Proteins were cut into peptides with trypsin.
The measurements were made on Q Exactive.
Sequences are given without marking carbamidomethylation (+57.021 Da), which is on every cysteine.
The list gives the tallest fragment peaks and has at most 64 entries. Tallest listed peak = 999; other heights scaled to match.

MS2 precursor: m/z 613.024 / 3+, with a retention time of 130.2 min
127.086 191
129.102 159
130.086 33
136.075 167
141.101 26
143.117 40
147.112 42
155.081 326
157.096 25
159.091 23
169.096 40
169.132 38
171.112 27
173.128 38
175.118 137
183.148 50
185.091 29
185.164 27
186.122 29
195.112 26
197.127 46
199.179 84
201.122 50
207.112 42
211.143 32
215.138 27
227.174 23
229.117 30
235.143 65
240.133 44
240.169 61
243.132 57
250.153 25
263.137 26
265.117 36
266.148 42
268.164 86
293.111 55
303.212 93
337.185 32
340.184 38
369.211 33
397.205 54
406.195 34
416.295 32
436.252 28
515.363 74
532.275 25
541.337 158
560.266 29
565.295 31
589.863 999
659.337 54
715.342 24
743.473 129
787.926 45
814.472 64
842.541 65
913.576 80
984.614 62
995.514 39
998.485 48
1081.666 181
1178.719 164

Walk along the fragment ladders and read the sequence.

The 3+ precursor ion, m/z 613.024, has neutral mass 1836.050 Da.

y series (read from the C-terminus; start 19.018, water plus a proton):
y1 175.118: +156.100 = R
y2 303.212: +128.094 = K
y3 416.295: +113.083 = L/I
y4 515.363: +99.068 = V
y6 743.473: +228.110 = a gap that could be D + L/I, or E + V, or M + P
y7 842.541: +99.068 = V
y8 913.576: +71.035 = A
y9 984.614: +71.038 = A
y10 1081.666: +97.052 = P
y11 1178.719: +97.053 = P
Step from the final y ion to the whole peptide (MH+): 658.34 = a stretch that the mass alone does not identify

In the b series, reading runs from the N-terminus and begins at a proton (1.007):
b2 155.081: +154.074 = a gap that could be G + P
b3 268.164: +113.083 = L/I
b4 397.205: +129.041 = E
b5 560.266: +163.061 = Y
b6 659.337: +99.071 = V
b 995.514: +336.177 = a stretch that the mass alone does not identify

Together the steps give <gap 154.074>LEYVPPAAV<gap 228.110>VLKR, with each open stretch written as its mass. Read L as L or I.

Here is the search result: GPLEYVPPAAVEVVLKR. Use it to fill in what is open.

The gap of 154.074 is GP, calculated 154.074.
The gap of 228.110 is EV, calculated 228.111.
Calculated mass 1836.051 Da; observed 1836.050 Da.

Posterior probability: 0.99
What each peak is: 589.863 [y11++]; 155.081 [b2]; 127.086 [a2]; 1081.666 [y10]; 136.075 [imm. Y]; 1178.719 [y11]; 541.337 [y10++]; 175.118 [y1]; 743.473 [y6]; 303.212 [y2]; 268.164 [b3]; 913.576 [y8]; 515.363 [y4]; 235.143 [internal YV-CO]; 842.541 [y7]; 984.614 [y9]; 240.169 [a3]; 243.132 [internal LE]; 293.111 [internal EY]; 397.205 [b4]; 659.337 [b6]; 201.122 [internal VE-CO]; 183.148 [internal PL-CO]; 197.127 [internal VP]; 240.133 [internal PAA]; 266.148 [internal PPA]; 169.096 [internal PA]; 143.117 [internal AV-CO]; 995.514 [b10]; 169.132 [internal VP-CO]; 340.184 [internal PLE]; 265.117 [internal EY-CO]; 406.195 [internal LEY]; 369.211 [a4]; 337.185 [internal PPAA]; 211.143 [internal PL]; 416.295 [y3]; 565.295 [internal PPAAVE]; 229.117 [internal VE]; 560.266 [b5]; 436.252 [internal PPAAV]; 171.112 [internal AV]; 215.138 [internal LE-CO]; 263.137 [internal YV]; 141.101 [internal PA-CO]; 195.112 [internal PP]; 250.153 [b3-H2O]; 532.275 [a5]